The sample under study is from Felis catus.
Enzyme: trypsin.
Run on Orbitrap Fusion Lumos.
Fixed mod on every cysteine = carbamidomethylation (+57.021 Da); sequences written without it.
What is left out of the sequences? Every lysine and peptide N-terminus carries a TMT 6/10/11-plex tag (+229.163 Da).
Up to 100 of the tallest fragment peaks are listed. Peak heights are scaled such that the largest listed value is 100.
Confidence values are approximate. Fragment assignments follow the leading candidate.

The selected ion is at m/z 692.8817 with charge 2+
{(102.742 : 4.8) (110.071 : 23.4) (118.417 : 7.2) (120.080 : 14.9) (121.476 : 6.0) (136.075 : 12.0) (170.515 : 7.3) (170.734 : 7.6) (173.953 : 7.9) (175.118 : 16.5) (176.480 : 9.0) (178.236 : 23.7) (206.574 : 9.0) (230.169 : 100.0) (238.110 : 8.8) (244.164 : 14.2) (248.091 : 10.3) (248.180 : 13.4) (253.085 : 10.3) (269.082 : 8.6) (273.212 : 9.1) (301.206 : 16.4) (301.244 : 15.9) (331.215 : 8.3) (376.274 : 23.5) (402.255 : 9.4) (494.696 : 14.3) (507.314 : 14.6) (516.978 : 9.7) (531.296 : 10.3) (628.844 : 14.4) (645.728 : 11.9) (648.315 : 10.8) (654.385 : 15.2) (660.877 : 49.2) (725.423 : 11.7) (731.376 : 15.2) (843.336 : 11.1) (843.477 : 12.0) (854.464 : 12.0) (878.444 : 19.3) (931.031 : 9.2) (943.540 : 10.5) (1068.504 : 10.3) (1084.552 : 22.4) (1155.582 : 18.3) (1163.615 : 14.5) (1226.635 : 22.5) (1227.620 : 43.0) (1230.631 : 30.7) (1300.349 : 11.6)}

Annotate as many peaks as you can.
mz,ion
376.274,y(1)
507.314,y(2)
654.385,y(3)
725.423,y(4)
854.464,y(5)
1084.552,y(7)
301.206,b(1)
402.255,b(2)
531.296,b(3)
731.376,b(5)
878.444,b(6)
273.212,a(1)
120.080,Imm-F
230.169,whole tag

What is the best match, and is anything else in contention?
ATQ[+0.9840]EAFMK
Match confidence: high, 99%
Also possible: none found

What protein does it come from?
Fructose-bisphosphate aldolase (ALDOB, A0ABI7WN22), residues 351 to 358.

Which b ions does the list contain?
b1, b2, b3, b5 and b6.

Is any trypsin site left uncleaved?
No.

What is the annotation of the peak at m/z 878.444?
The peak at m/z 878.444 is the ion b(6), which here means the first 6 residues (ATQEAF), charge 1+.